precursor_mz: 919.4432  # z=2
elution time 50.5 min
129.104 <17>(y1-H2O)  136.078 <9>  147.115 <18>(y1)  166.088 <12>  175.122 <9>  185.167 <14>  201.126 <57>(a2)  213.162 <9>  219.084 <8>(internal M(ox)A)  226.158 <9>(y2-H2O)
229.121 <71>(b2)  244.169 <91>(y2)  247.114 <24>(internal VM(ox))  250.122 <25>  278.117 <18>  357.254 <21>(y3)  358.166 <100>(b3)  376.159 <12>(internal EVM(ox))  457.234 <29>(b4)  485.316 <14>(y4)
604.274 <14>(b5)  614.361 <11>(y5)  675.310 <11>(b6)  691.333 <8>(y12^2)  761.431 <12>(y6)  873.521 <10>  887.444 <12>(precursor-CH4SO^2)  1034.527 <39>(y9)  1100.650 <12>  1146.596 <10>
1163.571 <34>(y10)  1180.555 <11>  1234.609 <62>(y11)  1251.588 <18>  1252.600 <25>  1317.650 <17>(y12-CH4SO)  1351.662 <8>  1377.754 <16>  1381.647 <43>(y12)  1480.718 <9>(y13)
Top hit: DLEVM(ox)AEDGTFEQLPK, 99%
Mods: oxidation on M5 | Elemental formula: C79H124N18O30S | Error: +14.5 ppm | Share of listed intensity explained: 78% | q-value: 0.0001 | Observed mass: 1836.872 Da | Order taken from the database: D1-L2, D8-T10

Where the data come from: Conditions of this sample: material: bacterial cells; medium: meat simulation medium; time: exponential growth phase. The digestion used trypsin. Instrument and fragmentation method: Q Exactive HF-X, HCD.